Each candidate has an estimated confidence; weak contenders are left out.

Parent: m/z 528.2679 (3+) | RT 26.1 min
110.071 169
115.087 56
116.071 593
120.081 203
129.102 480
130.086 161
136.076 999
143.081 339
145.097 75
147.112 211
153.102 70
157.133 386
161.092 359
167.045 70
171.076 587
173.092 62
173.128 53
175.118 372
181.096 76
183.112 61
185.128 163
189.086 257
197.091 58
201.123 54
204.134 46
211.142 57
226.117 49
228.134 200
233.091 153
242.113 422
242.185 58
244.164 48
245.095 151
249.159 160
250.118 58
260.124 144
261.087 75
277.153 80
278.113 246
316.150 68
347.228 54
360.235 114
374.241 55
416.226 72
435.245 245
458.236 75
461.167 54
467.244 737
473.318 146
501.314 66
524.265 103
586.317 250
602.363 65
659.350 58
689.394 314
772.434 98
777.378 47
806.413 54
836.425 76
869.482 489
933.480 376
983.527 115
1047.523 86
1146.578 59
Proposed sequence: no peptide assigned
Precursor neutral mass: 1581.782 Da

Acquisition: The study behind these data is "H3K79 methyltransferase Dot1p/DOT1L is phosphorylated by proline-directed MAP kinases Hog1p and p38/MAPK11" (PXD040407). The sample is from Saccharomyces cerevisiae. Conditions of this sample: material: purified Dot1p protein (gel band). The proteins had been digested by trypsin. Mass spectrometer used: Q Exactive HF.